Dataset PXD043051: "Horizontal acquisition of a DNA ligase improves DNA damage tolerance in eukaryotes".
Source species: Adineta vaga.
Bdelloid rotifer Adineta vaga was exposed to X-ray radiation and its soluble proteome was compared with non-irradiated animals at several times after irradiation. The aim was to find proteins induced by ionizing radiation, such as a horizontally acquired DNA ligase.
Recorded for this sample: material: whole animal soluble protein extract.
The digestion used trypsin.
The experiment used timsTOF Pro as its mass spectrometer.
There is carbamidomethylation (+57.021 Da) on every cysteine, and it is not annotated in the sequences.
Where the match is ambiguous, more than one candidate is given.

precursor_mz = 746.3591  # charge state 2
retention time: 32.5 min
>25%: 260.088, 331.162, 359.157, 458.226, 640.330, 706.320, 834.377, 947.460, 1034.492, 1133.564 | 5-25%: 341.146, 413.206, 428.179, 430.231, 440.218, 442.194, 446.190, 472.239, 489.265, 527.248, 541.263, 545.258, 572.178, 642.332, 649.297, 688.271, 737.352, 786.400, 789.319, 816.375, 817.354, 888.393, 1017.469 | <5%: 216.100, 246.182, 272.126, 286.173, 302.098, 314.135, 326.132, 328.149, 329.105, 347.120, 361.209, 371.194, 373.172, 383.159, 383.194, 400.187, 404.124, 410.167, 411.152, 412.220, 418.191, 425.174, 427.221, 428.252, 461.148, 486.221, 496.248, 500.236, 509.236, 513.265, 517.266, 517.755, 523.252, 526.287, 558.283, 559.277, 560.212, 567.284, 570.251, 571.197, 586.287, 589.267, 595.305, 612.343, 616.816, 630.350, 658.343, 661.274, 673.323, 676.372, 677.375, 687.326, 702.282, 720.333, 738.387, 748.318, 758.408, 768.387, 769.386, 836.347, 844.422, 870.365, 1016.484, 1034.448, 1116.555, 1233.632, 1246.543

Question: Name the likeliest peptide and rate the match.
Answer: SGDVVSIQGCQDVK (99%)

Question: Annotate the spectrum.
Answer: 246.182 y2+; 260.088 b3+; 272.126 int. GDV; 331.162 a4+; 341.146 b4-H2O+; 359.157 b4+; 361.209 y3+; 371.194 int. GDVV; 404.124 int. CQD; 428.252 int. VSIQ; 430.231 a5+; 440.218 b5-H2O+; 458.226 b5+; 461.148 int. GCQD; 472.239 y4-NH3+; 489.265 y4+; 509.236 y9-NH3++; 517.266 a6+; 517.755 y9++; 527.248 b6-H2O+; 545.258 b6+; 558.283 y10-H2O++; 567.284 y10++; 616.816 y11++; 630.350 a7+; 640.330 b7-H2O+; 649.297 y5+; 658.343 b7+; 706.320 y6+; 737.352 precursor-H2O++; 758.408 a8+; 768.387 b8-H2O+; 786.400 b8+; 816.375 y7-H2O+; 817.354 y7-NH3+; 834.377 y7+; 947.460 y8+; 1016.484 y9-H2O+; 1017.469 y9-NH3+; 1034.492 y9+; 1133.564 y10+; 1246.543 b12+

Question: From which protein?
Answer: vesicle-fusing ATPase (EDS130_LOCUS25539, A0A814WHL4, Adineta ricciae), residues 97 to 110; the same sequence is also encoded elsewhere (other genes: 5).